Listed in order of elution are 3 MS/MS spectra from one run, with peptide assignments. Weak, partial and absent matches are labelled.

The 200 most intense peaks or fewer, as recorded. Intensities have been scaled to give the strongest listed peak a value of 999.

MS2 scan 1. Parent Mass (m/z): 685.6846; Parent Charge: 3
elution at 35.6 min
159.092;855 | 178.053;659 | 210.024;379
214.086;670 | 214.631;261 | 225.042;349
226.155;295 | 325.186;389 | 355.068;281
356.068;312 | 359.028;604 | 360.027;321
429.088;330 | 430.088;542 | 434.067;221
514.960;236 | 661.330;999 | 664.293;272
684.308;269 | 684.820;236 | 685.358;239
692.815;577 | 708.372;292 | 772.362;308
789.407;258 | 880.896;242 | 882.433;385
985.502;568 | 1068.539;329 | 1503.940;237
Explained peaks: immonium W at 159.092, internal PVQ at 325.186, y6 at 661.330, y7-NH3 at 772.362, y7 at 789.407, b9 at 882.433, y9 at 985.502, b10 at 1068.539
Putative IDs:
1. APKPVASC(cam)AWPVQPGM(ox)NVK with an M+2 precursor (possible, 50%)
2. APKPVASC(cam)AWPVQP(ox)GMNVK with an M+2 precursor (unlikely, 10%)
3. something unlisted (possible, 40%)
Localization is not certain.

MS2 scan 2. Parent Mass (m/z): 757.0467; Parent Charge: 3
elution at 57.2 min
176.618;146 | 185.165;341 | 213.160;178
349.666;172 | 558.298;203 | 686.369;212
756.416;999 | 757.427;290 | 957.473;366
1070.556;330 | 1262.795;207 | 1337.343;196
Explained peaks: a2 at 185.165, b2 at 213.160, y5 at 558.298, y10 at 957.473, y11 at 1070.556
Putative IDs:
1. LVTFDEAVDAHLAAEGAPQSAR with an M+1 precursor (possible, 60%)
2. something unlisted (possible, 40%)

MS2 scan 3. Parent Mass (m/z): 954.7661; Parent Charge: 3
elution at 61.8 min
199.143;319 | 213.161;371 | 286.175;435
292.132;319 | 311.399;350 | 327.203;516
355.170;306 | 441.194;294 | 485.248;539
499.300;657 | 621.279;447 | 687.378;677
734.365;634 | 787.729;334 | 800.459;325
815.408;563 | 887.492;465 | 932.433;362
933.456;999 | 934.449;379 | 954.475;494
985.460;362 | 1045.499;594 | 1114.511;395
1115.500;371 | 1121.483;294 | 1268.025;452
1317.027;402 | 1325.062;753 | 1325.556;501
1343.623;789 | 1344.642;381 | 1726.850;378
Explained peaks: y4 at 499.300, y6 at 687.378, y7 at 800.459, y8 at 887.492, b8 at 985.460, b9 at 1114.511, y12 at 1343.623
Putative IDs:
1. YEDLHVDIESTDTPDDESLSTPNLR with an M+1 precursor (probable, 90%)

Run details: Source organism: Aspergillus brasiliensis CBS 101740. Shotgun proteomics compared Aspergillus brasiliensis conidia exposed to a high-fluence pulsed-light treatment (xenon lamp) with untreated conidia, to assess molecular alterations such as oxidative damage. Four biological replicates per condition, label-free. Experimental condition: strain: CBS 101740; material: conidia; treatment: untreated control; dose: 0 J/cm2. The proteins were cleaved with trypsin. Instrument for these spectra: Q Exactive HF.